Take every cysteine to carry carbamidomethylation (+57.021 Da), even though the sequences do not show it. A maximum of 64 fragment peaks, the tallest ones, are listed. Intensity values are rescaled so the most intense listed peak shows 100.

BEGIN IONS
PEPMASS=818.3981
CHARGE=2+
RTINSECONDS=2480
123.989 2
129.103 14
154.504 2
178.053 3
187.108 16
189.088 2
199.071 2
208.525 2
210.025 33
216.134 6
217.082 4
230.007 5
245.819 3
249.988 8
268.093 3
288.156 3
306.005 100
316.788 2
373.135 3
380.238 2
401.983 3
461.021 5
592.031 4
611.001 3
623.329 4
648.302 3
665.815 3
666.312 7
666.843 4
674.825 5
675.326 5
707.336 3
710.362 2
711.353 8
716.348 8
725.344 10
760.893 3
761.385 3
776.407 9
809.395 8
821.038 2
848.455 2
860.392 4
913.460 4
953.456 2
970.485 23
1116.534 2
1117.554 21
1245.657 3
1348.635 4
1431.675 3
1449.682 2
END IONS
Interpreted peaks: {"y2": 187.108, "y3": 288.156, "y7": 776.407, "y8": 913.460, "y9": 970.485, "y10": 1117.554, "y11": 1245.657, "y11^2": 623.329, "y12^2": 666.843, "y13^2": 710.362, "y14^2": 760.893, "b2": 217.082, "b6": 666.312, "b8": 860.392, "b12": 1348.635, "b12^2": 674.825, "b13": 1449.682, "b13^2": 725.344, "y9-17": 953.456, "b2-18": 199.071, "b4-18": 373.135, "b6-18": 648.302, "b12-18^2": 665.815, "b13-18": 1431.675, "b13-18^2": 716.348, "a2": 189.088, "precursor-18^2": 809.395, "internal SK": 216.134, "b12^2 isotope": 675.326}
Call: DTSSKFGHGRFQTPA
Assignment confidence: 0.99
Also possible: none close
Modified residues: none
Precursor mass error: +0.9 ppm
Cleavages seen: 10 of 14
Neutral mass: 1634.782 Da
Order taken from the database: G9-Q12, P14-A15

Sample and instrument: The sample was sourced from Trichoplusia ni. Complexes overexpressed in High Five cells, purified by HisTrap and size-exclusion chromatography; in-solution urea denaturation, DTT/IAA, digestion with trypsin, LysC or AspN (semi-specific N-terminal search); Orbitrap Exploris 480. Cleavage enzyme: Asp-N. Instrument: Orbitrap Exploris 480, HCD.